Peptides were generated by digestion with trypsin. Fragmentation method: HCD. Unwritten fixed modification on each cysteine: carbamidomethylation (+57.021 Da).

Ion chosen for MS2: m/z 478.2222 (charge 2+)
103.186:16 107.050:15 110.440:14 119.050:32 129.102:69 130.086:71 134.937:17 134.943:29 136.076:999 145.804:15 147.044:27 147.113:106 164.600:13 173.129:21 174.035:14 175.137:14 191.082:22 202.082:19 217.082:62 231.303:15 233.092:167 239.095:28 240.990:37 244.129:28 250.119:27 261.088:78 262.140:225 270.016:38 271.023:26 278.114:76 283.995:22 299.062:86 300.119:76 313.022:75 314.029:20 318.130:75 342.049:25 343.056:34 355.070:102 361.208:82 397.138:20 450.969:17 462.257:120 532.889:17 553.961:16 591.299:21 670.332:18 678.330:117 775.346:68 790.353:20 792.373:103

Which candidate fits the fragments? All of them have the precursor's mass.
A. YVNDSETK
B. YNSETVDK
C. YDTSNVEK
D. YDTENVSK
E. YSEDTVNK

Selected: B, YNSETVDK. Matching the b and y ions to the spectrum gives 2 for A, 8 for B, 2 for C, 2 for D and 2 for E.

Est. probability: 99%
Marked peaks: imm(Y) (136.076), y2 (262.140), y4 (462.257), y6 (678.330), y1 (147.113), y7 (792.373), y3 (361.208), b2-NH3 (261.088), b2 (278.114), internal-SET-H2O (300.119), internal-SET (318.130), y1-NH3 (130.086), y1-H2O (129.102), y7-NH3 (775.346), internal-SE (217.082), y2-H2O (244.129), a2 (250.119), y5 (591.299), internal-NS (202.082)